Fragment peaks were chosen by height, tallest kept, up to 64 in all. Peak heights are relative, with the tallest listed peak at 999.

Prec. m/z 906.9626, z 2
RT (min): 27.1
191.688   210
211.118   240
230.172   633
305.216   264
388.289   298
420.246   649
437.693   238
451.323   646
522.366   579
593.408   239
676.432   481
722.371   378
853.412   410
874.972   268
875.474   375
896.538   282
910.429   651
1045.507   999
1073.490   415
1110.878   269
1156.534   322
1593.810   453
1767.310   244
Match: [TMTpro]-DNSTMGYM[Oxidation]AAK[TMTpro] (confidence 99%)
Mods: a TMTpro tag on the N-terminus, oxidation on M8 and a TMTpro tag on K11; Precursor error: +3.5 ppm; Share of listed intensity explained: 65%; Bond coverage: 8 of 10; Protein match: Heat shock protein HSP 90-alpha (Hsp90aa1, P07901); Protein's organism: Mus musculus; Neutral mass: 1811.911 Da; Stretches of unproven order: N2-T4
Annotated peaks:
intact tag	305.216
b1+	420.246
y1+	451.323
y2+	522.366
y3+	593.408
b4+	722.371
b5+	853.412
prec-CH4SO++	874.972
prec-CH4SO++ isotope	875.474
b6+	910.429
a7+	1045.507
b7+	1073.490
b8-CH4SO+	1156.534

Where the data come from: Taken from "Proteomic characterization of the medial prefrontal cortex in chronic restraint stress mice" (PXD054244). Sample from Mus musculus. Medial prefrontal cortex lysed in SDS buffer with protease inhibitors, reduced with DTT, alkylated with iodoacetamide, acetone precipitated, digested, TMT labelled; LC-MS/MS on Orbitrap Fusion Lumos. Digested with trypsin. Instrument of acquisition: Orbitrap Fusion Lumos.